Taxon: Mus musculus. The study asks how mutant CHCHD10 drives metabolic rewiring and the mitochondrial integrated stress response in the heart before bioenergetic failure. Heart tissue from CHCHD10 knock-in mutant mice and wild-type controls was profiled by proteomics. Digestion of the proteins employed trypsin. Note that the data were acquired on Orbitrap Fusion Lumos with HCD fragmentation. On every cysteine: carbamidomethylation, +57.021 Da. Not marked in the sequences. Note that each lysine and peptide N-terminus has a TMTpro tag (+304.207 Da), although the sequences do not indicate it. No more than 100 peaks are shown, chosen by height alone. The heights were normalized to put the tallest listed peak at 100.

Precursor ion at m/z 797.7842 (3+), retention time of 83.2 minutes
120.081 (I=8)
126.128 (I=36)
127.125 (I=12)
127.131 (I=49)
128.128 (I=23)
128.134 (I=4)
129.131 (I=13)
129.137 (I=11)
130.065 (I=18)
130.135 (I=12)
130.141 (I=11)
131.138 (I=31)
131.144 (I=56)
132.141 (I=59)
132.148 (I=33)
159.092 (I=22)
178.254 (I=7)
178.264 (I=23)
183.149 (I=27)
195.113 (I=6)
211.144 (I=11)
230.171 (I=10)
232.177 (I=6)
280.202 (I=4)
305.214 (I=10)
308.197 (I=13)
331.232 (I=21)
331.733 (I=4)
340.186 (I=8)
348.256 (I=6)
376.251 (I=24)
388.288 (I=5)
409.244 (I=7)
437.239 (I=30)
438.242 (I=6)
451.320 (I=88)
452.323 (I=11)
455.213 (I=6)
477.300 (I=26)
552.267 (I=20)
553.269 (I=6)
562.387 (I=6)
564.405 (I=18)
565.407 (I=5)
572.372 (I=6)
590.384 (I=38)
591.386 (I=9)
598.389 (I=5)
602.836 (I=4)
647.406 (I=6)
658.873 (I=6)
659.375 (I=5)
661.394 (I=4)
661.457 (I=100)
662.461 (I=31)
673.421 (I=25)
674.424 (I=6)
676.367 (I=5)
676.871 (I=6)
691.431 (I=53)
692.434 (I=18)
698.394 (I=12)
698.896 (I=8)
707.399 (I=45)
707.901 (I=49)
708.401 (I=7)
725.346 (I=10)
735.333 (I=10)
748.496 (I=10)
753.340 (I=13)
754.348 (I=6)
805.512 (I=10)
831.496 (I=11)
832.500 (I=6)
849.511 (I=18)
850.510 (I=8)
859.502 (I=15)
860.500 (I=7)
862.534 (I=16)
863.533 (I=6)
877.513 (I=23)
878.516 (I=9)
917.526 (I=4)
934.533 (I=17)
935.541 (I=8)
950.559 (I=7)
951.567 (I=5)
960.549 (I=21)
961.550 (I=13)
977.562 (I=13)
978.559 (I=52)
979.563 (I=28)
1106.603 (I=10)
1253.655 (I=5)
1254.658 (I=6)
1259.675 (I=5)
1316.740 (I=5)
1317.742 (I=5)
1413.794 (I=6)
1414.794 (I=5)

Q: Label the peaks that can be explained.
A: 451.320 [y1]; 564.405 [y2]; 661.457 [y3]; 331.232 [y3++]; 748.496 [y4]; 805.512 [y5]; 862.534 [y6]; 977.562 [y7]; 1106.603 [y8]; 1316.740 [y10]; 658.873 [y10++]; 1413.794 [y11]; 707.399 [y11++]; 376.251 [b1]; 477.300 [b2]; 590.384 [b3]; 691.431 [b4]; 877.513 [b5]; 978.559 [b6]; 698.394 [y11-H2O++]; 572.372 [b3-H2O]; 673.421 [b4-H2O]; 859.502 [b5-H2O]; 960.549 [b6-H2O]; 348.256 [a1]; 562.387 [a3]; 849.511 [a5]; 950.559 [a6]; 183.149 [internal PL-CO]; 195.113 [internal PP]; 211.144 [internal PL]; 308.197 [internal PPL]; 340.186 [internal PLE]; 409.244 [internal TPPL]; 437.239 [internal PPLE]; 455.213 [internal PLED]; 552.267 [internal PPLED]; 159.092 [immonium W]; 305.214 [whole tag]; 126.128 [reporter ion]; 127.125 [reporter ion]; 127.131 [reporter ion]; 128.128 [reporter ion]; 128.134 [reporter ion]; 129.131 [reporter ion]; 129.137 [reporter ion]; 130.135 [reporter ion]; 130.141 [reporter ion]; 131.138 [reporter ion]; 131.144 [reporter ion]; 132.141 [reporter ion]; 132.148 [reporter ion]; 331.733 [y3++ M+1]; 438.242 [internal PPLE M+1]; 452.323 [y1 M+1]; 553.269 [internal PPLED M+1]; 565.407 [y2 M+1]; 591.386 [b3 M+1]; 659.375 [y10++ M+1]; 662.461 [y3 M+1]; 674.424 [b4-H2O M+1]; 692.434 [b4 M+1]; 698.896 [y11-H2O++ M+1]; 707.901 [y11++ M+1]; 708.401 [y11++ M+2]; 850.510 [a5 M+1]; 860.500 [b5-H2O M+1]; 863.533 [y6 M+1]; 878.516 [b5 M+1]; 951.567 [a6 M+1]; 961.550 [b6-H2O M+1]; 979.563 [b6 M+1]; 1317.742 [y10 M+1]; 1414.794 [y11 M+1]

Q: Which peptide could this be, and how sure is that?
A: ATLTWTPPLEDGGSPIK
Probability correct: 99%

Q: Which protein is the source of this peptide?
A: Titin (Ttn, A2ASS6), residues 22278 to 22294.

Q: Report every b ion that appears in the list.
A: b1, b2, b3, b4, b5 and b6.

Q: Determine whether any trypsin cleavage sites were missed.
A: None.

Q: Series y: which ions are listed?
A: y1, y2, y3, y4, y5, y6, y7, y8, y10 and y11.